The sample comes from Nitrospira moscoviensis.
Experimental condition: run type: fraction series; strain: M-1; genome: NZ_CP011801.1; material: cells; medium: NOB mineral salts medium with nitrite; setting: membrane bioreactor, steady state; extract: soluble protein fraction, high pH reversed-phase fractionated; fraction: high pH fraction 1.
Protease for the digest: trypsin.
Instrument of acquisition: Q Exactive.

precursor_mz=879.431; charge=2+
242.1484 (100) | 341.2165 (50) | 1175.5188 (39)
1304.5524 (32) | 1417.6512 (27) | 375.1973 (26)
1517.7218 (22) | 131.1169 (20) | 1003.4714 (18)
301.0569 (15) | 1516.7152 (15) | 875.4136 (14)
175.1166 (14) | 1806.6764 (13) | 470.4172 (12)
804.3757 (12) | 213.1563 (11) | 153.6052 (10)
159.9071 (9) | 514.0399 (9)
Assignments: 175.1166 y1 +R; 375.1973 y3 +AE; 804.3757 y7; 875.4136 y8 +A; 1003.4714 y9 +Q; 1175.5188 y11 +GD; 1304.5524 y12 +E; 1417.6512 y13 +I; 1516.7152 y14 +V; 242.1484 b2 +IQ; 341.2165 b3 +V; 213.1563 int. VI; 1517.7218 y14 13C
Match: IQVIEGDQATVNDAER
Confidence: 99%
Modified residues: none | Formula: C72H120N22O29 | Bonds covered: 9 of 15 | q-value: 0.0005 | Taxon: Nitrospira moscoviensis | Neutral mass: 1756.847 Da | Order taken from the database: I1-Q2, G6-D7, T10-D13, A14-E15